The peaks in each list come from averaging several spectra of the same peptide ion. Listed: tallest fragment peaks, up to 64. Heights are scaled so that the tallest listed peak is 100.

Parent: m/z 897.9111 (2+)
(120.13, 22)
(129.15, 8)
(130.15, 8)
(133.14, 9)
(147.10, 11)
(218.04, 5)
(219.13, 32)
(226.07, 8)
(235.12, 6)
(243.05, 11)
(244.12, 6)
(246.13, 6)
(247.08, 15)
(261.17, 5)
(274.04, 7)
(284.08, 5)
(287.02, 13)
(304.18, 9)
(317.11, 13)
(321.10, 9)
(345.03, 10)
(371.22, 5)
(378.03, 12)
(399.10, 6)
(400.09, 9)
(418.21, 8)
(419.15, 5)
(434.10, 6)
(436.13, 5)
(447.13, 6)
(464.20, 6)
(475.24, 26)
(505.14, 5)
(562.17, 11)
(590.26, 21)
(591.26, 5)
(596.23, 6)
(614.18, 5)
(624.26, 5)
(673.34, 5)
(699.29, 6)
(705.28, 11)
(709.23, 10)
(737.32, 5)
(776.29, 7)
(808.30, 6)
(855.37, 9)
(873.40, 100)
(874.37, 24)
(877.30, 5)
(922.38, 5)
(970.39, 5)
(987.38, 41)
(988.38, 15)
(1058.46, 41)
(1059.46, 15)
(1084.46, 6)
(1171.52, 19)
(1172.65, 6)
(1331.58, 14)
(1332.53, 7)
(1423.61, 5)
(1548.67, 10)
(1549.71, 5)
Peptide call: FVGC[Carbamidomethyl]C[Carbamidomethyl]LANPADDGTGIK [0.99]
PTMs: carbamidomethylation on C4 and carbamidomethylation on C5 | Formula: C75H119N21O26S2 | Monoisotopic mass: 1793.8077 Da | Bond coverage: 14 of 16
Peak labels: y1 (147.10) | y3 (317.11) | y4 (418.21) | y5 (475.24) | y6 (590.26) | y7 (705.28) | y8 (776.29) | y9 (873.40) | y10 (987.38) | y11 (1058.46) | y12 (1171.52) | y13 (1331.58) | y15 (1548.67) | b2 (247.08) | b3 (304.18) | b4 (464.20) | b5 (624.26) | b6 (737.32) | b7 (808.30) | b8 (922.38) | y1-H2O (129.15) | y1-NH3 (130.15) | y2-NH3 (243.05) | y9-H2O (855.37) | y10-NH3 (970.39) | b4-NH3 (447.13) | a2 (219.13) | a4 (436.13) | a5 (596.23) | a6 (709.23) | y6+i (591.26) | y9+i (874.37) | y10+i (988.38) | y11+i (1059.46) | y12+i (1172.65) | y13+i (1332.53) | y15+i (1549.71)

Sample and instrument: The biological material was derived from Zea mays. Fragment ions were generated by HCD. Fragment masses are of low resolution, good to about 0.5 m/z.